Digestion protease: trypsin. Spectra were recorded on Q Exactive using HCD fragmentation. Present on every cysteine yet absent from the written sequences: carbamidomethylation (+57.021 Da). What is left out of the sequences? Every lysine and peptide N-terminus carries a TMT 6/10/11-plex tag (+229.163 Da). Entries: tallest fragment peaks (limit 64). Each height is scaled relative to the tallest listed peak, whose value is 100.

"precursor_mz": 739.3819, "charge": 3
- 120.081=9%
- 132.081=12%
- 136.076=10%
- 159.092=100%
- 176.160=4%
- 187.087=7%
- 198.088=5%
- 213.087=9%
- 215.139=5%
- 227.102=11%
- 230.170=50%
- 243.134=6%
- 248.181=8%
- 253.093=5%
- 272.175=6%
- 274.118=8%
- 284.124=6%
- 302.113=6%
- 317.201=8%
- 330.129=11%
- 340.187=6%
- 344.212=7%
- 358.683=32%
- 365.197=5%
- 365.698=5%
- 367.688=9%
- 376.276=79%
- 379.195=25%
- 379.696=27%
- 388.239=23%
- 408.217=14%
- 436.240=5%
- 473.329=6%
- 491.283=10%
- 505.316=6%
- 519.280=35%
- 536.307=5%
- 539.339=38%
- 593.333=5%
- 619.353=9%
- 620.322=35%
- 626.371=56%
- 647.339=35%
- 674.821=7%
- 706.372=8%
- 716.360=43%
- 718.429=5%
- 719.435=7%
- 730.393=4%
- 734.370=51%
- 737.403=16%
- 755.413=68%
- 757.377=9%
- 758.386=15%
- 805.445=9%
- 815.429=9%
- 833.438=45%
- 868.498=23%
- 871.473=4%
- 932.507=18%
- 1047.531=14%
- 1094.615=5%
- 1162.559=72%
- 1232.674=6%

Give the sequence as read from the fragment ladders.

The neutral mass of the precursor (m/z 739.3819, 3+) is 2215.124 Da.

Starting from water plus a proton (19.018), the y series reads from the C-terminus:
y1 376.276: +357.258 = K(+229.16)
y2 539.339: +163.063 = Y
y3 626.371: +87.032 = S
y4 755.413: +129.042 = E
y5 868.498: +113.085 = L/I
Step from the final y ion to the whole peptide (MH+): 1347.63 = a stretch of undetermined residues

Start at 1.007 (a proton) and follow the b series from the N-terminus:
b1 317.201: +316.194 = S with the terminal +229.16
b2 388.239: +71.038 = A
b3 519.280: +131.041 = M
b4 647.339: +128.059 = Q
b5 734.370: +87.031 = S
b6 833.438: +99.068 = V
b7 932.507: +99.069 = V
b8 1047.531: +115.024 = D
b9 1162.559: +115.028 = D

From b 1162.559, y 868.498 and the neutral mass: 186.08 = W

Assigned peptide SAMQSVVDDWIESYK, theoretical mass 2215.124 Da. The masses do not tell L from I, so that choice is not read from the ladders.

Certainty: confident, 99%
Marked peaks:
136.076,Y immonium
159.092,W immonium
215.139,internal IE-CO
230.170,intact tag
243.134,internal IE
274.118,internal DW-CO
302.113,internal DW
317.201,b1
330.129,internal VDD
376.276,y1
388.239,b2
491.283,a3
519.280,b3
539.339,y2
626.371,y3
647.339,b4
706.372,a5
716.360,b5-H2O
734.370,b5
737.403,y4-H2O
755.413,y4
805.445,a6
815.429,b6-H2O
833.438,b6
868.498,y5
932.507,b7
1047.531,b8
1162.559,b9